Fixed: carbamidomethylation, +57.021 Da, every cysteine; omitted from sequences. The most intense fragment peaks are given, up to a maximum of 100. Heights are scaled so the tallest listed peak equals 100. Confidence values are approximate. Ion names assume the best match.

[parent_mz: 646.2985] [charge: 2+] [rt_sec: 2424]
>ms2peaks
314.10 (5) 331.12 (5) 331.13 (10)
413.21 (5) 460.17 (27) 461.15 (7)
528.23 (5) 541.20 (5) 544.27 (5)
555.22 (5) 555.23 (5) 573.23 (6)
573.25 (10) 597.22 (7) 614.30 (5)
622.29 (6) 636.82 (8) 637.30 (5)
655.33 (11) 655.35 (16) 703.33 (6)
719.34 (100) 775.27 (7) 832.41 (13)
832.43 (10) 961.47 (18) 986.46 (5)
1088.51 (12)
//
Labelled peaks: 622.29 y5, 719.34 y6 +P, 832.43 y7 +L, 961.47 y8 +E, 331.12 b3 +NSE, 460.17 b4 +E, 573.25 b5 +L, 314.10 b3-NH3, 555.23 b5-H2O, 614.30 p-CH4SO++
Proposed peptides:
- NSEELPEM(+15.99)AQK [85%]
Calculated mass: 1290.5762 Da | Cleavages seen: 4 of 10 | From protein: Virion protein (A0A6M4B745) | Residues: 365-375

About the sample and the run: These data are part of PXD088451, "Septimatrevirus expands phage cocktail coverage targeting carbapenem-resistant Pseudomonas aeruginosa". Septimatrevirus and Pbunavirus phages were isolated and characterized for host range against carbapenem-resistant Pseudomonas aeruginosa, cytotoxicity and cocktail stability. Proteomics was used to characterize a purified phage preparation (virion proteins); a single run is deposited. The protease here was trypsin. What were the spectra measured on? timsTOF HT.